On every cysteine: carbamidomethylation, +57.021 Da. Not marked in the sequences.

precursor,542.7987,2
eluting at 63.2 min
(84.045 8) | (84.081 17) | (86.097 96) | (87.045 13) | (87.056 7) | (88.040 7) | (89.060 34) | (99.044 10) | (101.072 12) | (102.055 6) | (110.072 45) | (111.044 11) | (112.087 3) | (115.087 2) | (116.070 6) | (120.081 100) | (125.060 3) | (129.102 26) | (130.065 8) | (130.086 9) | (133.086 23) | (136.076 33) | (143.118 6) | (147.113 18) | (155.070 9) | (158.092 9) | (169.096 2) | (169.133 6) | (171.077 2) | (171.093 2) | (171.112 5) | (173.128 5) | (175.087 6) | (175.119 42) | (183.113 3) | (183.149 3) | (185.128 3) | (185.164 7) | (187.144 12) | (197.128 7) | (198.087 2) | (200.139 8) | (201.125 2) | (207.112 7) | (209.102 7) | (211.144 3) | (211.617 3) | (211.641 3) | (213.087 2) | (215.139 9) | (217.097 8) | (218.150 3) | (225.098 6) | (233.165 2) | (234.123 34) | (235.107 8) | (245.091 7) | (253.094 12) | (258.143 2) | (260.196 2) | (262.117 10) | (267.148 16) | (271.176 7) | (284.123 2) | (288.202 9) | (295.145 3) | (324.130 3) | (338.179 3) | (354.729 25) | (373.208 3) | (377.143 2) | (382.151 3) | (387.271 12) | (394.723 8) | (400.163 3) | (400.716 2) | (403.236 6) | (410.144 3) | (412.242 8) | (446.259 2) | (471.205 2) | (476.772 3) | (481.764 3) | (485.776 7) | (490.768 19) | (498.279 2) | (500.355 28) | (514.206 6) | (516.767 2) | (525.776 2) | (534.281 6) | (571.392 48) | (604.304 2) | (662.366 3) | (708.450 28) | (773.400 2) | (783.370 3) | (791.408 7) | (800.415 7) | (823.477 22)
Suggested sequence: NFDHALVLR (confidence 99%)
Backbone bonds with an ion: 8 of 8 | Neutral mass: 1083.583 Da | Order not shown by the fragments: none
Peak annotations:
| m/z | ion |
|---|---|
| 175.12 | y1 |
| 288.20 | y2 |
| 387.27 | y3 |
| 500.36 | y4 |
| 571.39 | y5 |
| 708.45 | y6 |
| 354.73 | y6^2 |
| 823.48 | y7 |
| 412.24 | y7^2 |
| 485.78 | y8^2 |
| 262.12 | b2 |
| 377.14 | b3 |
| 514.21 | b4 |
| 158.09 | y1-NH3 |
| 271.18 | y2-NH3 |
| 403.24 | y7-H2O^2 |
| 476.77 | y8-H2O^2 |
| 245.09 | b2-NH3 |
| 87.06 | a1 |
| 234.12 | a2 |
| 534.28 | parent-NH3^2 |
| 185.13 | int(AL) |
| 209.10 | int(HA) |
| 225.10 | int(DH-CO) |
| 253.09 | int(DH) |
| 324.13 | int(DHA) |
| 400.16 | int(FDH) |
| 471.21 | int(FDHA) |
| 86.10 | imm. L/I |
| 88.04 | imm. D |
| 110.07 | imm. H |
| 112.09 | imm. R-NH3 |
| 120.08 | imm. F |

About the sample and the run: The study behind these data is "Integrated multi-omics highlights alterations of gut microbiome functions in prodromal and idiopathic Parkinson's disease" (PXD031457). Conditions of this sample: organism: human gut metagenome; material: feces. The enzyme used for digestion was trypsin. Spectrometer: Q Exactive HF.